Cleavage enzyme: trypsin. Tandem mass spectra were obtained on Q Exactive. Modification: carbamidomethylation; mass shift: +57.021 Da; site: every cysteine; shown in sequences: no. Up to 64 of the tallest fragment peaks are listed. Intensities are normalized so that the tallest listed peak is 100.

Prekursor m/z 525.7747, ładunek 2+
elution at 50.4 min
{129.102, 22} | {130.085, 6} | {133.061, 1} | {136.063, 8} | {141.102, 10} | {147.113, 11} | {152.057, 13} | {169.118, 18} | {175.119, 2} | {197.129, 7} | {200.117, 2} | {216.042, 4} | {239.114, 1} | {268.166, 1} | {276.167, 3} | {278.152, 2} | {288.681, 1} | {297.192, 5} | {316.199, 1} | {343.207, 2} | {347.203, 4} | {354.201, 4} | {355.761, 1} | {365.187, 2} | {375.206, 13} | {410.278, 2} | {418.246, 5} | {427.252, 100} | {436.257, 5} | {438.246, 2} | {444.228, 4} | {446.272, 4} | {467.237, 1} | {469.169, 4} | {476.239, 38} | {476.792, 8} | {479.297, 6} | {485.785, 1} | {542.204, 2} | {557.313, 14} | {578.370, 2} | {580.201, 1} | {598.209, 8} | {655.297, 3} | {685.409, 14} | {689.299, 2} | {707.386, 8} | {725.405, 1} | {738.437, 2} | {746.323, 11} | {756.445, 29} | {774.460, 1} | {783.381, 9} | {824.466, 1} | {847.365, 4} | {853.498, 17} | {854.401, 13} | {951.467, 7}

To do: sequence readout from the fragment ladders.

Precursor record: m/z 525.7747 | charge 2+ | neutral mass 1049.535 Da.

From a start of water plus a proton (19.018), the y ions read from the C-terminal end:
y1 147.113: +128.095 = K
y2 278.152: +131.039 = M
y3 375.206: +97.054 = P
y4 542.204: +166.998 = S(+79.97)
y5 655.297: +113.093 = L/I
y6 783.381: +128.084 = K
y8 951.467: +168.086 = a gap consistent with A + P
Difference between MH+ and the last y ion: 99.08 = V

Take a proton (1.007) as the start and read the b series from the N-terminus:
b2 197.129: +196.122 = a gap consistent with P + V
b3 268.166: +71.037 = A

Given the precursor mass, the b ion at 197.129 and the y ion at 951.467 break bonds that are 97.05 apart: P

The peptide matched here is VPAKLS(ph)PMK; its mass is calculated as 1049.534 Da. Caveat: nothing in these steps tells L from I.

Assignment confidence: 99%
Fragment annotation:
y1-H2O	129.10
y1-NH3	130.09
y1	147.11
b2	197.13
b3	268.17
y2	278.15
int PAK	297.19
y6-H3PO4 2+	343.21
y3	375.21
int PAKL	410.28
y8-H3PO4 2+	427.25
y4-H3PO4	444.23
y8-H2O 2+	467.24
y8 2+	476.24
precursor-H3PO4 2+	476.79
y4	542.20
y5-H3PO4	557.31
b6-H3PO4	578.37
y5	655.30
y6-H3PO4	685.41
y7-H3PO4	756.45
y6	783.38
y8-H3PO4	853.50
y8	951.47